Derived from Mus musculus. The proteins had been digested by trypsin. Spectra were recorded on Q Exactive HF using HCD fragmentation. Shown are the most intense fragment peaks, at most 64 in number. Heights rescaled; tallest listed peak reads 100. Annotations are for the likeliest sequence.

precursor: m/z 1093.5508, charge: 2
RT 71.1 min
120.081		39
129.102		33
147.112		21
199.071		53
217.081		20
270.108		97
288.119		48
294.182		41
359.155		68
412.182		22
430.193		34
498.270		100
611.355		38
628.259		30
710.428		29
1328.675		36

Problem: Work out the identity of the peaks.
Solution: 147.112 y1 +K, 294.182 y2 +F, 498.270 y4 +GF, 611.355 y5 +I, 710.428 y6 +V, 1328.675 y12, 217.081 b2 +DT, 288.119 b3 +A, 359.155 b4 +A, 430.193 b5 +A, 129.102 y1-H2O, 199.071 b2-H2O, 270.108 b3-H2O, 412.182 b5-H2O, 628.259 b7-H2O, 120.081 immonium F

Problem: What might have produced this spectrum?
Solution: DTAAAESLVDSSEVTVIGFFK, probability 0.99

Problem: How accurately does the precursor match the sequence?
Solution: Theoretical m/z = 1093.5468, thus error = +3.7 ppm.